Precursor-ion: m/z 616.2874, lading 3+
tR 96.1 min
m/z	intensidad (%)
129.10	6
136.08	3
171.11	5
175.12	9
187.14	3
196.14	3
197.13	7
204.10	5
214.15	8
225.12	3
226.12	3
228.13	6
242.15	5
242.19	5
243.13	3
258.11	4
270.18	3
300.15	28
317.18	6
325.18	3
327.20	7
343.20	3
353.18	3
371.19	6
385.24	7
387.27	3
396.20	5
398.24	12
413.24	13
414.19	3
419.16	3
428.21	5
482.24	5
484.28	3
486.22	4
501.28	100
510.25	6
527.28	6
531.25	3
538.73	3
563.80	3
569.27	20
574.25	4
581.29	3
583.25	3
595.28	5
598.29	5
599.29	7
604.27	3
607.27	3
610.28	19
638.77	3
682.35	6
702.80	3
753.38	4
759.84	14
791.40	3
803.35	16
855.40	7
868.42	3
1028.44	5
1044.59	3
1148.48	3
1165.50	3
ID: QLSPQQHC(+57.02)DAISGSYR (0.99)
Elemental formula: C76H119N25O27S
Monoisotopic mass: 1845.8428 Da
Bond coverage: 9 of 15
Measured neutral mass: 1845.840 Da
Residues the ladder does not order: Q1-L2, P4-Q6, S12-Y15
Labelled peaks: 175.12: y1, 569.27: y5, 753.38: y7, 868.42: y8, 1028.44: y9, 759.84: y13++, 803.35: y14++, 242.15: b2, 682.35: b6, 1165.50: b10, 583.25: b10++, 638.77: y11-NH3++, 702.80: y12-NH3++, 225.12: b2-NH3, 538.73: b9-H2O++, 1148.48: b10-NH3, 574.25: b10-H2O++, 214.15: a2, 610.28: p-H2O+++, 300.15: DAI internal, 136.08: immonium Y

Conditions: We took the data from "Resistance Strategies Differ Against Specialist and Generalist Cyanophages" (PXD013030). Experimental condition: organism: Synechococcus; treatment: cyanophage infection. Digested with trypsin. Run on Q Exactive, fragmented with HCD.